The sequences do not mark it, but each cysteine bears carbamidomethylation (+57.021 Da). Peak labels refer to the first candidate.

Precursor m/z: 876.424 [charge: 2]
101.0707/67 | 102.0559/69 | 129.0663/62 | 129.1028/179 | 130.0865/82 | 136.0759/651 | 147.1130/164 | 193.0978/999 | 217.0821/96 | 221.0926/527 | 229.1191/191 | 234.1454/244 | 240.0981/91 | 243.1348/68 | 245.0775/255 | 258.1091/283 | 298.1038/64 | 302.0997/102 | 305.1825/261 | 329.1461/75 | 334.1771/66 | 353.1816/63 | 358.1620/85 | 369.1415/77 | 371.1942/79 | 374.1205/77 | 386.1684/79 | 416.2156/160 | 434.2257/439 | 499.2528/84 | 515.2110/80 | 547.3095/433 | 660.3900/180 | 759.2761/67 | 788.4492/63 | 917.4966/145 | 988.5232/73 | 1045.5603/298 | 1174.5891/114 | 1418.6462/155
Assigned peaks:
a2 193.0978
Y immonium 136.0759
b2 221.0926
y4 434.2257
y5 547.3095
y10 1045.5603
int EQ 258.1091
y3 305.1825
int DE 245.0775
y2 234.1454
int ID 229.1191
y6 660.3900
y1-18 129.1028
y1 147.1130
y4-18 416.2156
y8 917.4966
y11 1174.5891
int DE-28 217.0821
int EQ-18 240.0981
int IDE 358.1620
y1-17 130.0865
int GAEQ 386.1684
int EQI 371.1942
int DEE 374.1205
int AEQ 329.1461
E immonium 102.0559
int IE 243.1348
Q immonium 101.0707
b3 334.1771
int EQI-18 353.1816
y7 788.4492
int GA 129.0663
Rank 1: GYIDEEGAEQIIEASK
How sure: 0.99
Other candidates: nothing close
Molecular formula: C75H118N18O30
Monoisotopic mass: 1750.8261 Da
Share of listed intensity explained: 90%
Backbone bonds with an ion: 12 of 15
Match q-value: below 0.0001
From protein: Glutaconyl-CoA decarboxylase subunit alpha (HMPREF9195_01433, A0AA87TER5)
Protein positions: 228-243
Neutral mass: 1750.833 Da

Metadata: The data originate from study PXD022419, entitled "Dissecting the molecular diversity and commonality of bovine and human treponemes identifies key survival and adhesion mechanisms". Digestion protease: trypsin. MS instrument: Q Exactive.